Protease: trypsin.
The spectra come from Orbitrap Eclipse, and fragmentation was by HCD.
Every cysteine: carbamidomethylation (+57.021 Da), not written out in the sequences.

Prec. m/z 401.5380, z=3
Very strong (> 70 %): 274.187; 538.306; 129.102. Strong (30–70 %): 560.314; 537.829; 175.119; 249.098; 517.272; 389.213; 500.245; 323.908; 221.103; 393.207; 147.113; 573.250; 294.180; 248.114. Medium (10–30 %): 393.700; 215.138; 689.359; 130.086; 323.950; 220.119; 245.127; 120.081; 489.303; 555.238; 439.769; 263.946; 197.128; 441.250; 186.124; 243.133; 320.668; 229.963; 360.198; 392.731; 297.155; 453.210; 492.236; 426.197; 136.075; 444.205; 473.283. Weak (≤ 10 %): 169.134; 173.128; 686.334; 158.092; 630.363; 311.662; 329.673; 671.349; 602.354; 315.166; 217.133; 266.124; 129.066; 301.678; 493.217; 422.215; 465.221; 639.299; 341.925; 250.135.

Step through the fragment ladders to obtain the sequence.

The precursor ion (m/z 401.5380, charge 3+) has a neutral mass of 1201.592 Da.

Start at 19.018 (water plus a proton) and follow the y series from the C-terminus:
y1 175.119: +156.101 = R
y2 274.187: +99.068 = V
y3 389.213: +115.026 = D
y4 517.272: +128.059 = Q
From the last y ion to the intact peptide (MH+): 685.33 = a gap, left open

Series: b; read from: N-terminus; start: a proton (1.007):
b2 186.124: +185.117 = a gap that fits G + K (order open)
b3 315.166: +129.042 = E
b4 444.205: +129.039 = E
b5 573.250: +129.045 = E
b6 686.334: +113.084 = L/I

Sequence with mass gaps: <185.117>EEELQDVR. Leu and Ile weigh the same, so both are written L.

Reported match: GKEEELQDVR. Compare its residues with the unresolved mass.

GK accounts for the 185.117 gap (calc. 185.116).
Peptide mass: 1201.594 Da (calculated).

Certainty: 99%
Interpreted peaks: y1-NH3 at 158.092 | y1 at 175.119 | b2 at 186.124 | y4-H2O++ at 250.135 | y2 at 274.187 | b3-H2O at 297.155 | b3 at 315.166 | y3 at 389.213 | b4-H2O at 426.197 | b4 at 444.205 | y4-NH3 at 500.245 | y4 at 517.272 | b5-H2O at 555.238 | b5 at 573.250 | b6 at 686.334